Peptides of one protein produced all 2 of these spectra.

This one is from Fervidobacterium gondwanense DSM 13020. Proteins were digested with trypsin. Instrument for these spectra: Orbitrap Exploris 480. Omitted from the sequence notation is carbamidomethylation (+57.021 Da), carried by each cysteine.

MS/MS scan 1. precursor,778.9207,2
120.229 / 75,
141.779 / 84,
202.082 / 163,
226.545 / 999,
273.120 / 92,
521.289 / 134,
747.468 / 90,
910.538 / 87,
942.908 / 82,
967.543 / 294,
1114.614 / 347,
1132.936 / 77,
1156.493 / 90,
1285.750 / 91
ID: SNAGLFGYLLSSTVK (confident, 99%)
Fragment assignments:
  521.29 y5
  747.47 y7
  910.54 y8
  967.54 y9
  1114.61 y10
  202.08 b2
  273.12 b3

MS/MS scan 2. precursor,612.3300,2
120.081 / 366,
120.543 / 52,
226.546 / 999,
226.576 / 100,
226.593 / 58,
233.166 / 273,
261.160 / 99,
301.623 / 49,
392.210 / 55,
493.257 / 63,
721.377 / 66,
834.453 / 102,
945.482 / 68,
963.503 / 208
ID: FLEIDLTSGTK (confident, 99%)
Fragment assignments:
  392.21 y4
  493.26 y5
  721.38 y7
  834.45 y8
  963.50 y9
  261.16 b2
  945.48 y9-H2O
  233.17 a2
  120.08 F immonium

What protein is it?
GLUG domain-containing protein (SAMN02745226_00307, A0A1M7RXU6).

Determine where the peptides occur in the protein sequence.
FLEIDLTSGTK (114-124), SNAGLFGYLLSSTVK (497-511).

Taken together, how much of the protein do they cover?
26/742 residues (4%).